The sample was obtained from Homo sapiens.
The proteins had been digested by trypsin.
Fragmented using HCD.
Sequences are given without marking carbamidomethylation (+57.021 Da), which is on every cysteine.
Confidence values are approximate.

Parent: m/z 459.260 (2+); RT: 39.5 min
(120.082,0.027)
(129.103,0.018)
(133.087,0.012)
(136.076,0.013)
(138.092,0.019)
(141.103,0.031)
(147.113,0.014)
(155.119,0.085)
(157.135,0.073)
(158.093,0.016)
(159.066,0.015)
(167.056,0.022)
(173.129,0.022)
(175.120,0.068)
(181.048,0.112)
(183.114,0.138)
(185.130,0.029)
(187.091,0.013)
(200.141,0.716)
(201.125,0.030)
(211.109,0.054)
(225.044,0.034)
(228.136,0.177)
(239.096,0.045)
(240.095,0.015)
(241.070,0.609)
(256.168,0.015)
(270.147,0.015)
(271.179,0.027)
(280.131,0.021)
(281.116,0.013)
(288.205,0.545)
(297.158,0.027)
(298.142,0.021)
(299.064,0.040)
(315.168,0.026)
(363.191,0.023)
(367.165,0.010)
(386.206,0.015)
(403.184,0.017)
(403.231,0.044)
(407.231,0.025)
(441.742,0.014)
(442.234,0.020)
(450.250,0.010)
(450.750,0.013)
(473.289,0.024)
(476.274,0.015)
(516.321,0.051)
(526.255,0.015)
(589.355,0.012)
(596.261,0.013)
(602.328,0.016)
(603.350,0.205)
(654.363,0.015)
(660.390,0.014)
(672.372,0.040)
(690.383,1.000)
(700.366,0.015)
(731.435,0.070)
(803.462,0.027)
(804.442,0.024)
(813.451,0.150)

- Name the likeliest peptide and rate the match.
  NLSSLDLR (0.99)

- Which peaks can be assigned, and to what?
  - 158.093: y1-NH3
- 173.129: LS-CO internal
- 175.120: y1
- 183.114: LS-H2O internal
- 200.141: a2
- 201.125: LS internal
- 211.109: b2-NH3
- 228.136: b2
- 271.179: y2-NH3
- 288.205: y2
- 297.158: b3-H2O
- 298.142: b3-NH3
- 315.168: b3
- 386.206: y3-NH3
- 403.184: SSLD internal
- 403.231: y3
- 450.250: parent-H2O²⁺
- 450.750: parent-NH3²⁺
- 516.321: y4
- 603.350: y5
- 672.372: y6-H2O
- 690.383: y6
- 803.462: y7